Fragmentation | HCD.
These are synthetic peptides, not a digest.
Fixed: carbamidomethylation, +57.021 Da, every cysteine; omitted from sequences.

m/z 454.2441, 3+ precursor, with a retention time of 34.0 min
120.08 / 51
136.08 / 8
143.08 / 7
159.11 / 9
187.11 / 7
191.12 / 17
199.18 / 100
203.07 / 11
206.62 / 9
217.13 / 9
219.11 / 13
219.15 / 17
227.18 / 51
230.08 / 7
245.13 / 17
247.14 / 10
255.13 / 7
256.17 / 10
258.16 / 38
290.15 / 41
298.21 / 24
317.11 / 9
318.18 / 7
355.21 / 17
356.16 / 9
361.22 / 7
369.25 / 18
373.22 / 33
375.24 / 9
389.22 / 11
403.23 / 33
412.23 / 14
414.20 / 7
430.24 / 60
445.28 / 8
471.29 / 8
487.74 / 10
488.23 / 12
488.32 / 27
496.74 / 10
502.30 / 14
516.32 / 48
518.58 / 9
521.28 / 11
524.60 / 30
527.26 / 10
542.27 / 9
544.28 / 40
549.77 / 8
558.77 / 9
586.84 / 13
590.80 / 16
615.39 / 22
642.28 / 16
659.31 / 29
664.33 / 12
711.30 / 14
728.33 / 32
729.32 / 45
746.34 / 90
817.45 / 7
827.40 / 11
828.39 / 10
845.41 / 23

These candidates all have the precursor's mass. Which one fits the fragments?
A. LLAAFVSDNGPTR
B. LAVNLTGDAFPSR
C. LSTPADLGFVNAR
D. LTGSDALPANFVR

A, namely LLAAFVSDNGPTR.

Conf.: near certain, 99%
Peak assignments: {"a2": 199.18, "y7": 746.34, "y4": 430.24, "b2": 227.18, "imm F": 120.08, "b5": 516.32, "y7-NH3": 729.32, "internal AAF": 290.15, "y5": 544.28, "y2-H2O": 258.16, "y3": 373.22, "internal LAAF": 403.23, "y7-H2O": 728.33, "y6": 659.31, "a5": 488.32, "b3": 298.21, "y8": 845.41, "b6": 615.39, "b4": 369.25, "internal FV-CO": 219.15, "internal AF-CO": 191.12, "y3-H2O": 355.21, "y6-NH3": 642.28, "y4-H2O": 412.23, "internal AF": 219.11, "y9-NH3++": 488.23, "internal SD": 203.07, "internal AAFV": 389.22, "y8-H2O": 827.40, "y8-NH3": 828.39, "y9-H2O++": 487.74, "y5-NH3": 527.26, "internal LAA": 256.17, "internal FV": 247.14, "y9++": 496.74, "internal SDN": 317.11, "y11-H2O++": 558.77, "y4-H2O++": 206.62, "internal VS-CO": 159.11, "b8": 817.45, "internal VS": 187.11, "internal AFV": 318.18, "y8-H2O++": 414.20, "internal DN": 230.08, "internal AA": 143.08}